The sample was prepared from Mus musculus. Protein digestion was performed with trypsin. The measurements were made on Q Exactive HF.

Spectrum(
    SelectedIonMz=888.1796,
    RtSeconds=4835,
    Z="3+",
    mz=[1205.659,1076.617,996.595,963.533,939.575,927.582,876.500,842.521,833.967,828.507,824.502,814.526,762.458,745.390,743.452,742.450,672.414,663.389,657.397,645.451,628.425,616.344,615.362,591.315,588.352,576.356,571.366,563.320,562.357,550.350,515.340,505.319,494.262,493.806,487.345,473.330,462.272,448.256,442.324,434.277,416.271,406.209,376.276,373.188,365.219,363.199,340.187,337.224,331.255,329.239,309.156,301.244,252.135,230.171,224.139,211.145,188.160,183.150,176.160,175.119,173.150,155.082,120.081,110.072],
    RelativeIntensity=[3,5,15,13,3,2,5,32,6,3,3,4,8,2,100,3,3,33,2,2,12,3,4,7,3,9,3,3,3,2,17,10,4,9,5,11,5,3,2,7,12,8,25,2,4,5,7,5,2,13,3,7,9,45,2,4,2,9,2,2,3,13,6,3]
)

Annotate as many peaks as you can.
y1 376.276, y2 505.319, y3 576.356, y4 663.389, y5 762.458, y6 876.500, y7 963.533, y8 1076.617, y9 1205.659, y14(2+) 833.967, b1 329.239, b2 416.271, b3 515.340, b4 628.425, b5 743.452, b6 842.521, b7 939.575, b8 996.595, b6-H2O 824.502, a1 301.244, a3 487.345, a6 814.526, PG internal 155.082, PI-CO internal 183.150, PI internal 211.145, PGP internal 252.135, GPPG internal 309.156, PIE internal 340.187, PGPI internal 365.219, PGPPG internal 406.209, PPGPI internal 462.272, PGPIE internal 494.262, PPGPIE internal 591.315, intact tag 230.171

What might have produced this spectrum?
* [TMT6plex]-VSVLDVPGPPGPIEISNVSAEK[TMT6plex] (very strong, 99%)

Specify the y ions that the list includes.
y1, y2, y3, y4, y5, y6, y7, y8, y9 and y14.

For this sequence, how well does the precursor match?
+6.6 ppm, based on a calculated m/z of 888.1738.

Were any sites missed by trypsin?
Count: 0.